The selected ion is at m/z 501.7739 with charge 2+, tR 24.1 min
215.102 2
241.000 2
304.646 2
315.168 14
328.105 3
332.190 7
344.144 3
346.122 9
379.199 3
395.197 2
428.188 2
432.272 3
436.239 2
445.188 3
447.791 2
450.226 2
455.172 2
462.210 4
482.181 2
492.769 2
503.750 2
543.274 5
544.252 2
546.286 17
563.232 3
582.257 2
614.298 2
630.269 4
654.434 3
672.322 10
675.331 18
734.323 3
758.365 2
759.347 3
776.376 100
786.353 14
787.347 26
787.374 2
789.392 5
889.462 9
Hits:
#1 LITEDVQGK	high
Mods: none | Monoisotopic mass: 1001.5393 Da | Precursor error: -6.1 ppm | Share of listed intensity explained: 62% | Bonds covered: 5 of 8 | Residues whose order the peaks leave open: D5-V6, Q7-K9
Matched peaks:
776.376,y7
675.331,y6
546.286,y5
315.168,y3-17
346.122,internal TED
889.462,y8
332.190,y3
344.144,internal EDV
759.347,y7-17
215.102,internal DV
492.769,precursor-18^2
758.365,y7-18

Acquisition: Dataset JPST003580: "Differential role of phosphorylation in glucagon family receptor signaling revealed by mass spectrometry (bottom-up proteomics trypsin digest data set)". Source species: Homo sapiens. Proteins were digested with trypsin.